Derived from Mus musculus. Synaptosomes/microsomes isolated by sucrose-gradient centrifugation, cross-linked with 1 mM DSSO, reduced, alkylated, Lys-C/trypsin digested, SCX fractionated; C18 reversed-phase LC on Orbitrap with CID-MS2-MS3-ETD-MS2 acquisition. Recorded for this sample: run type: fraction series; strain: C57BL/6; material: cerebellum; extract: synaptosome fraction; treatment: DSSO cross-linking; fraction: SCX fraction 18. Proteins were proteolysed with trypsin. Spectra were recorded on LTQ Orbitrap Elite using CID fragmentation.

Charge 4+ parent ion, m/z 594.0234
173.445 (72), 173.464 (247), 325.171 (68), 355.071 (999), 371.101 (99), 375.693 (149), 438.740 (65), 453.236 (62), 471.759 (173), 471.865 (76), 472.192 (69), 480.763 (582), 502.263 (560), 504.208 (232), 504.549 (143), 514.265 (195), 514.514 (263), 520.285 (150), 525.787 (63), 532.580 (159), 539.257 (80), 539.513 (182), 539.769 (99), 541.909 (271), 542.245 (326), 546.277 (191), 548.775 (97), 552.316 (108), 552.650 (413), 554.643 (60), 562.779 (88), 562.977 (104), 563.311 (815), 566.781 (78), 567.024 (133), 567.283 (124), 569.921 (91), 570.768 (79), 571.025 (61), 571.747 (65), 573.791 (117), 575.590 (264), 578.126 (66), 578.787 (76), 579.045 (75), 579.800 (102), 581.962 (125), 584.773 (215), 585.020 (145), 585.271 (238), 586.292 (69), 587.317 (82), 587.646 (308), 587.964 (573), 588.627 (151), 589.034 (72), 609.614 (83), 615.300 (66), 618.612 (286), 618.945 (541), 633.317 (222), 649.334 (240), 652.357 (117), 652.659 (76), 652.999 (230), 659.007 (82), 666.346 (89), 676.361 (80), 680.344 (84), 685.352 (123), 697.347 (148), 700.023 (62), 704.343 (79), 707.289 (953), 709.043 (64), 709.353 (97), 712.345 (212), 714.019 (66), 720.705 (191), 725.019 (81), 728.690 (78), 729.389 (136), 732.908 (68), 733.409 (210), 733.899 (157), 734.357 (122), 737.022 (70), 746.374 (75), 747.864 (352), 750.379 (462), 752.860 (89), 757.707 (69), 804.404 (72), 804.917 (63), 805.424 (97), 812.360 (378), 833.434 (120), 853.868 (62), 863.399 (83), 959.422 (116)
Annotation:
- y7^2, 325.171
- y8^2, 375.693
- y10-H2O^2, 471.759
- b13^3, 471.865
- y10^2, 480.763
- y6, 502.263
- b14^3, 504.208
- b15^3, 541.909
- b15^3 isotope, 542.245
- b16^3, 575.590
- y7, 649.334
- b13^2, 707.289
- y8, 750.379
- b15^2, 812.360
Top hit: M[+15.9949]ADHEGARAEEAEPITFPSGGGK
Probability correct: 60%